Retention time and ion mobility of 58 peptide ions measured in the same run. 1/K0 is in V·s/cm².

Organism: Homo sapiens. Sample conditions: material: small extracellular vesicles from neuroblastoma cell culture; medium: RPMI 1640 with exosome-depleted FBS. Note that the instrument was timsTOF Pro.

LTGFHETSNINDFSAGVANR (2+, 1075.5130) RT 29.2 min; 1/K0 = 1.183
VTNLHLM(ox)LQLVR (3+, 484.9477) RT 33.7 min; 1/K0 = 0.807
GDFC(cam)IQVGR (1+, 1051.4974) RT 25.8 min; 1/K0 = 1.376
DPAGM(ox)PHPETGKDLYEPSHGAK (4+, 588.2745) RT 13.0 min; 1/K0 = 0.884
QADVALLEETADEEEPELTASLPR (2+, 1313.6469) RT 47.9 min; 1/K0 = 1.343
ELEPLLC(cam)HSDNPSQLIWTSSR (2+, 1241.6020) RT 41.9 min; 1/K0 = 1.289
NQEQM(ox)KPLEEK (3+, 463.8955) RT 7.8 min; 1/K0 = 0.768
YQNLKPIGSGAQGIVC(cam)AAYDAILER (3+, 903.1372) RT 50.4 min; 1/K0 = 0.981
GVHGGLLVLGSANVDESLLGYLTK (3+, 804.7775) RT 54.4 min; 1/K0 = 0.968
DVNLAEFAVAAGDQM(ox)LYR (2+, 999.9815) RT 49.0 min; 1/K0 = 1.289
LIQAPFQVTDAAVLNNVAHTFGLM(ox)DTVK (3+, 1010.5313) RT 57.0 min; 1/K0 = 1.089
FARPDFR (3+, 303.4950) RT 15.7 min; 1/K0 = 0.695
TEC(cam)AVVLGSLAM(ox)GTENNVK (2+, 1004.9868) RT 34.1 min; 1/K0 = 1.318
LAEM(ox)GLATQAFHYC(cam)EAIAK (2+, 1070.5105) RT 34.0 min; 1/K0 = 1.319
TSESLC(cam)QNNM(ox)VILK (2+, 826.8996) RT 23.2 min; 1/K0 = 1.055
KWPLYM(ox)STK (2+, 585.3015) RT 18.6 min; 1/K0 = 0.885
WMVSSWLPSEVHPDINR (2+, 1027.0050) RT 43.6 min; 1/K0 = 1.199
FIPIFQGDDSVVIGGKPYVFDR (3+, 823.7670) RT 48.6 min; 1/K0 = 1.094
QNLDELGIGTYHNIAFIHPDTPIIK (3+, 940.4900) RT 44.4 min; 1/K0 = 1.144
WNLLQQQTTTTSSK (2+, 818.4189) RT 28.6 min; 1/K0 = 1.070
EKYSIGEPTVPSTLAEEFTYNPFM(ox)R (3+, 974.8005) RT 49.5 min; 1/K0 = 1.041
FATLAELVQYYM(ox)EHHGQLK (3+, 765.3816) RT 45.8 min; 1/K0 = 0.992
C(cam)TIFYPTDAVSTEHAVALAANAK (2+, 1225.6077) RT 38.8 min; 1/K0 = 1.297
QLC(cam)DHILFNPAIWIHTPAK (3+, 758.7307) RT 45.3 min; 1/K0 = 0.996
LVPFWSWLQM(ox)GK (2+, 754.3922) RT 55.2 min; 1/K0 = 1.028
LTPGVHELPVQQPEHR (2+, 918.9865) RT 19.1 min; 1/K0 = 1.133
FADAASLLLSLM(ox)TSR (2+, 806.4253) RT 51.2 min; 1/K0 = 1.158
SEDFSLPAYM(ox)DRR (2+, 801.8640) RT 25.4 min; 1/K0 = 1.034
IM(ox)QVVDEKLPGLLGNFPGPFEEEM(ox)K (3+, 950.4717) RT 49.2 min; 1/K0 = 1.011
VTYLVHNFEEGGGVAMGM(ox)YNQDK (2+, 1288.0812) RT 32.9 min; 1/K0 = 1.277
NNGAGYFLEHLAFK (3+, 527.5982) RT 41.0 min; 1/K0 = 0.829
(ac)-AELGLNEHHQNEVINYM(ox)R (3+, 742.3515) RT 27.6 min; 1/K0 = 0.923
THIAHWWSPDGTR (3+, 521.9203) RT 20.7 min; 1/K0 = 0.779
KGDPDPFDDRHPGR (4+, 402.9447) RT 10.8 min; 1/K0 = 0.733
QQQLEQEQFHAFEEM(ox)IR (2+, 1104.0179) RT 32.2 min; 1/K0 = 1.218
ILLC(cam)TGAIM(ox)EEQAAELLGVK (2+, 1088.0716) RT 48.6 min; 1/K0 = 1.234
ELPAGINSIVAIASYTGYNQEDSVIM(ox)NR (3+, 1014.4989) RT 54.3 min; 1/K0 = 1.048
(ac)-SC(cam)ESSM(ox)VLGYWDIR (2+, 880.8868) RT 48.4 min; 1/K0 = 1.131
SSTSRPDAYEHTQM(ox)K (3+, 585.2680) RT 7.7 min; 1/K0 = 0.845
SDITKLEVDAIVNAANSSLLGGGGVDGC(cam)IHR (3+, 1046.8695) RT 50.5 min; 1/K0 = 1.137
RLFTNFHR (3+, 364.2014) RT 12.2 min; 1/K0 = 0.695
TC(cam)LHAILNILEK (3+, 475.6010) RT 40.1 min; 1/K0 = 0.865
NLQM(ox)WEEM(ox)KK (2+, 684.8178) RT 14.1 min; 1/K0 = 0.987
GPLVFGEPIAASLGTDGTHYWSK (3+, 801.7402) RT 45.8 min; 1/K0 = 1.074
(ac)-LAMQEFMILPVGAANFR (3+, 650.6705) RT 54.3 min; 1/K0 = 0.960
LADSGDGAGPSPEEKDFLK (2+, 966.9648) RT 23.6 min; 1/K0 = 1.136
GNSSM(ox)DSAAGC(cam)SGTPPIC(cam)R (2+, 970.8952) RT 15.2 min; 1/K0 = 1.103
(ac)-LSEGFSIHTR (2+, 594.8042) RT 25.2 min; 1/K0 = 0.929
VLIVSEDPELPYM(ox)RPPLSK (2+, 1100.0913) RT 36.7 min; 1/K0 = 1.276
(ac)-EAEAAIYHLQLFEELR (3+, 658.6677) RT 51.7 min; 1/K0 = 0.902
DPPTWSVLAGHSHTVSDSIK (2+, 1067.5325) RT 30.3 min; 1/K0 = 1.309
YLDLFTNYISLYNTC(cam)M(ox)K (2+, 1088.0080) RT 54.0 min; 1/K0 = 1.226
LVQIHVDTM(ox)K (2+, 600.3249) RT 17.3 min; 1/K0 = 0.902
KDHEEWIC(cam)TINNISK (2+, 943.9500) RT 27.5 min; 1/K0 = 1.112
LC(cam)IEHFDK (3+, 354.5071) RT 18.4 min; 1/K0 = 0.710
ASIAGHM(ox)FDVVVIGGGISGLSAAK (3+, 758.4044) RT 42.8 min; 1/K0 = 1.055
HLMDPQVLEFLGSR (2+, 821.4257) RT 43.4 min; 1/K0 = 1.075
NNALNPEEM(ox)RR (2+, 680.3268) RT 9.7 min; 1/K0 = 0.950